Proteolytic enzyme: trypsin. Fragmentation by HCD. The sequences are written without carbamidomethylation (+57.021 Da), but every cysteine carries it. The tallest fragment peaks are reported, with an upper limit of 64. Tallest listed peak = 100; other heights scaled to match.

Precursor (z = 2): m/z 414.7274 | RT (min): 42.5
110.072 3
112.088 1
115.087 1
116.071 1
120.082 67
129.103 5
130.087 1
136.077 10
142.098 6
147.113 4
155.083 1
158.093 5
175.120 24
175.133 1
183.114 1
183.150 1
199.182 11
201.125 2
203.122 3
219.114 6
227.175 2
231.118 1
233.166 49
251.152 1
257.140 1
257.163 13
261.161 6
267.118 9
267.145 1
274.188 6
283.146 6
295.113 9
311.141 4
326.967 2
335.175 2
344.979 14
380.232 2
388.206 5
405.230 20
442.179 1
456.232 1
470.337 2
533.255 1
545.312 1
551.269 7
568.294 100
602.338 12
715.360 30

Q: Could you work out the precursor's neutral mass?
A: By the relation M = (m/z − 1.00728) × 2, M is 827.440 Da.

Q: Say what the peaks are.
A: 175.120 (y1 +R); 274.188 (y2 +V); 405.230 (y3 +M); 568.294 (y4 +Y); 715.360 (y5 +F); 261.161 (b2 +LF); 158.093 (y1-NH3); 257.163 (y2-NH3); 388.206 (y3-NH3); 551.269 (y4-NH3); 233.166 (a2); 203.122 (internal MV-CO); 231.118 (internal MV); 267.118 (internal YM-CO); 283.146 (internal FY-CO); 295.113 (internal YM); 311.141 (internal FY); 442.179 (internal FYM); 112.088 (imm R-NH3); 120.082 (imm F); 136.077 (imm Y)

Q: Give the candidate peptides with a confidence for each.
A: LFYMVR
Confidence: 0.99